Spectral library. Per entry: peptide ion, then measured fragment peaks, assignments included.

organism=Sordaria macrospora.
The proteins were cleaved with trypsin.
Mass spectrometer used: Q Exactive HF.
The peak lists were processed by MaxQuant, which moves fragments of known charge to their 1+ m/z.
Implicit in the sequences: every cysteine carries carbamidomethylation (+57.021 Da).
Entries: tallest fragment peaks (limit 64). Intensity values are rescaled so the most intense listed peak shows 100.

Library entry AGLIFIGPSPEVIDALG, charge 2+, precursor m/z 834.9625
```text
120.08(14) (imm. F),
157.13(11),
175.12(12),
185.13(13),
187.07(11),
189.12(37) (y2),
197.13(9),
199.18(12),
227.10(16),
229.12(27),
233.17(9),
242.15(70) (b3),
255.17(12),
261.16(14),
298.17(9),
300.16(27) (int(IDA)),
310.16(9),
310.21(12),
326.17(23) (int(PEV)),
326.21(18),
327.24(37) (a4),
328.19(11) (int(VID)),
329.22(9),
355.24(44) (b4),
361.22(16),
389.22(48),
411.19(11) (int(PSPE)),
423.30(13),
431.27(11) (int(GLIF)),
439.26(11) (int(PEVI)),
457.28(20),
468.21(18),
474.31(41) (a5),
502.30(100) (b5),
510.26(19) (int(PSPEV)),
549.27(12),
554.28(40) (int(PEVID)),
559.33(16),
567.28(33),
570.37(13),
581.29(10),
587.39(27) (a6),
615.39(54) (b6),
623.34(14) (int(PSPEVI)),
625.32(11) (int(PEVIDA)),
672.41(10) (b7),
680.37(34),
730.37(8),
738.38(15),
777.38(14),
795.39(95),
809.41(15),
827.43(13),
848.40(10),
866.43(32),
908.47(17),
940.51(11),
979.51(10) (y10-H2O),
1054.54(21) (y11),
1056.55(9),
1068.54(16),
1082.59(43) (b11),
1126.56(9),
1181.65(46) (b12)
```
How sure: 99%

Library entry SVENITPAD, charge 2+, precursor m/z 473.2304
```text
70.07(100) (imm. P),
72.08(46) (imm. V),
74.06(13) (imm. T),
84.05(10) (imm. E-H2O),
84.08(13),
86.10(98) (imm. L/I),
88.04(13) (imm. D),
101.07(10),
104.05(77),
110.07(19),
116.07(12),
120.08(51),
129.10(45),
134.05(33) (y1),
136.08(17),
141.10(22),
143.08(10),
147.11(13),
149.07(43),
157.13(16),
158.09(14),
159.11(47) (a2),
169.10(48) (b2-H2O),
171.11(13),
175.12(67),
187.11(32) (b2),
199.11(20),
199.18(16),
201.12(13),
205.08(11) (y2),
217.08(10),
228.13(12),
230.15(16),
242.15(13),
243.08(17),
244.09(23),
246.16(11),
255.15(59),
256.15(68),
260.11(45),
272.17(17),
273.17(21),
275.21(22),
302.14(78) (y3),
327.20(23),
335.15(11),
345.22(19),
380.69(16),
386.24(9),
403.18(23) (y4),
430.20(12) (b4),
444.29(22),
455.30(25),
480.26(22),
543.28(14) (b5),
572.35(37),
589.27(18),
609.30(16),
626.32(23) (b6-H2O),
685.44(83),
756.38(14),
795.48(15),
796.47(11),
813.49(10)
```
How sure: 99%

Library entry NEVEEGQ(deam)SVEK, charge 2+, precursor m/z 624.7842
```text
87.06(9) (a1),
88.04(12),
102.06(19) (imm. E),
110.07(7),
129.10(14) (y1-H2O),
130.09(6) (y1-NH3),
136.08(4),
147.11(12) (y1),
157.06(6),
171.08(9),
175.12(6),
181.06(10),
183.11(4),
185.06(11),
185.17(4),
187.07(6) (int(EG)),
187.11(3) (int(SV)),
198.09(4),
199.07(22) (int(Q(deam)S-H2O)),
201.12(11) (int(EV-CO)),
211.11(3) (int(EV-H2O)),
216.10(67) (a2),
217.08(5) (int(Q(deam)S)),
226.08(34) (b2-H2O),
227.06(6) (b2-NH3),
229.12(9) (int(EV)),
239.10(3),
240.14(5),
244.09(100) (b2),
245.08(4),
245.10(6),
258.15(13) (y2-H2O),
276.16(18) (y2),
281.11(4),
284.12(6),
298.14(9),
308.12(4),
309.11(5),
316.11(4) (int(EEG)),
325.15(5) (b3-H2O),
326.14(11) (b3-NH3),
343.16(39) (b3),
358.16(3) (int(EVE)),
375.22(8) (y3),
462.26(26) (y4),
466.19(3),
484.21(3),
534.24(5),
595.23(3),
613.25(5),
631.26(4),
647.34(7),
648.32(33) (y6),
759.35(9) (y7-H2O),
776.38(5),
777.37(33) (y7),
888.40(19) (y8-H2O),
905.43(8),
906.41(61) (y8),
1004.50(5),
1005.48(53) (y9),
1114.58(4),
1144.50(6),
1659.71(7)
```
How sure: 95%